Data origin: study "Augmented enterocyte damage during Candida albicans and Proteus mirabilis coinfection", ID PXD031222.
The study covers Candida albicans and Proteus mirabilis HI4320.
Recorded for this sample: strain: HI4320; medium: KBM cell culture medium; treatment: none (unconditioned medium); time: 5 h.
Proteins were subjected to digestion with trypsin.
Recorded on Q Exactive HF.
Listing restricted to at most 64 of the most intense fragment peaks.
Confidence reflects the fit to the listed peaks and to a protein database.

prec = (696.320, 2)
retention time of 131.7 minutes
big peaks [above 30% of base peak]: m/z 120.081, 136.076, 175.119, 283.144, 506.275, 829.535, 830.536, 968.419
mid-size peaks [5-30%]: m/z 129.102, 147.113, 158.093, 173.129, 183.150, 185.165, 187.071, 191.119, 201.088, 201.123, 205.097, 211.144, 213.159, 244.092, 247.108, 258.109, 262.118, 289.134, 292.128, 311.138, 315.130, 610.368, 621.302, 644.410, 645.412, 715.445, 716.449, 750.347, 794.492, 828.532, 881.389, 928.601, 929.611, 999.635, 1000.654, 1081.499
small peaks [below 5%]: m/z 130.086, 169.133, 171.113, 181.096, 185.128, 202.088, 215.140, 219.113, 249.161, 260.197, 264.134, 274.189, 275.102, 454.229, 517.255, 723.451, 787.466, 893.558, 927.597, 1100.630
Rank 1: FYLSMEDSLMR (prob. 99%)
PTMs: none
Chemical formula: C61H94N14O19S2
Theoretical neutral mass: 1390.6261 Da
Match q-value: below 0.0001
Protein: Protein translocase subunit SecA (secA, B4F102)
Protein's organism: Proteus mirabilis
Identified fragments:
ion	m/z
imm(F)	120.081
imm(Y)	136.076
a2	283.144
y8	968.419
y4	506.275
y1	175.119
b2	311.138
y9	1081.499
y5	621.302
y6	750.347
y7	881.389
int(LS)	201.123
int(LS-28)	173.129
y2-17	289.134
y1-17	158.093
Further peaks fit a co-eluting peptide: FGGEAVLAGSIIVR (2+, m/z 694.90): b2 205.097, b3 262.118, y2 274.189, y6 644.410, y7 715.445, y8 828.532, y9 927.597